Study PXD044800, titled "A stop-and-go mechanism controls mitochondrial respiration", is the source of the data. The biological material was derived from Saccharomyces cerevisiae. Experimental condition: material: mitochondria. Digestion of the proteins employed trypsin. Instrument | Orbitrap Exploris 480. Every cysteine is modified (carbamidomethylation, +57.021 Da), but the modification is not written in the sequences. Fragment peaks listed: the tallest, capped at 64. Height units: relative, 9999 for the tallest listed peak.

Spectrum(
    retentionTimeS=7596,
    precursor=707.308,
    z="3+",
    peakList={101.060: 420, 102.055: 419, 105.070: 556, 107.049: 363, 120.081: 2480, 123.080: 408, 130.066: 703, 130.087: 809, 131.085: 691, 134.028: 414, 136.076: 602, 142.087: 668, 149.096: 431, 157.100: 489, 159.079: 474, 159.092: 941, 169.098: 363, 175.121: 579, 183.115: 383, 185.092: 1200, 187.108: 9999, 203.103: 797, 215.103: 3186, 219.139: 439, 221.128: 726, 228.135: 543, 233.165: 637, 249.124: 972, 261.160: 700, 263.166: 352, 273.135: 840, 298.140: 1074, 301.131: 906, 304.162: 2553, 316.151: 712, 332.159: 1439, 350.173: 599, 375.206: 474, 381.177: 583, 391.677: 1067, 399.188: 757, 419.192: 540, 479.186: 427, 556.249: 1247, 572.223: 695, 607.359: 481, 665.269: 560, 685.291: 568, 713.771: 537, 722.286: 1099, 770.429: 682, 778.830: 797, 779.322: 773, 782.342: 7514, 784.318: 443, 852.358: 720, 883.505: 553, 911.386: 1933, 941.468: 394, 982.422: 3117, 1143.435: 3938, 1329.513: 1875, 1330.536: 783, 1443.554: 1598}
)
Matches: no confident match
Observed mass: 2118.902 Da